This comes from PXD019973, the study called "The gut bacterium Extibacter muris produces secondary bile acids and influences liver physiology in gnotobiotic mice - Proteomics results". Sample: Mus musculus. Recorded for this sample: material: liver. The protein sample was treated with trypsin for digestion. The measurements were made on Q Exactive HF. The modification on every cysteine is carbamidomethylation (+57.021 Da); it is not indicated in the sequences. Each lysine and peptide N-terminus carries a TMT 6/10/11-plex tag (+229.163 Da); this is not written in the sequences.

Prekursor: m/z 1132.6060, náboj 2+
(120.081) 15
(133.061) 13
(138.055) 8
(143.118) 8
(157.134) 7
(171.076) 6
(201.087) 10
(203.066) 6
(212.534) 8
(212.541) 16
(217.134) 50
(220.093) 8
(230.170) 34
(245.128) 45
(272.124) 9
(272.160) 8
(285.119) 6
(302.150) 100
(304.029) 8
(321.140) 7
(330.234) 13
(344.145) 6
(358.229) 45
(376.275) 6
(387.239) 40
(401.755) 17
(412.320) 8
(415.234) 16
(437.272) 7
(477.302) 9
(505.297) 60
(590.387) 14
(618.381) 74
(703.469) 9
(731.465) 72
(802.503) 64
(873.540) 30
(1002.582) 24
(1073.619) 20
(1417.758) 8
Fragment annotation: 133.06 = y1, 220.09 = y2, 321.14 = y3, 358.23 = b1, 505.30 = b2, 618.38 = b3, 731.47 = b4, 802.50 = b5, 873.54 = b6, 1002.58 = b7, 1073.62 = b8, 203.07 = y2-NH3, 330.23 = a1, 477.30 = a2, 590.39 = a3, 703.47 = a4, 201.09 = AE internal, 217.13 = PF-CO internal, 245.13 = PF internal, 272.12 = AAE internal, 272.16 = GIT internal, 302.15 = PFG internal, 344.15 = IDD internal, 415.23 = IPFG internal, 120.08 = imm F, 230.17 = intact tag
What it could be:
* QFLLAAEAIDDIPFGITSN | confident
Mods: only the fixed ones; Chemical formula: C101[13C]4H163N22[15N]O32; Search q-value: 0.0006; From protein: Protein disulfide-isomerase (P4hb, P09103); Taxon: Mus musculus; Observed mass: 2263.197 Da; Order not shown by the fragments: I9-I16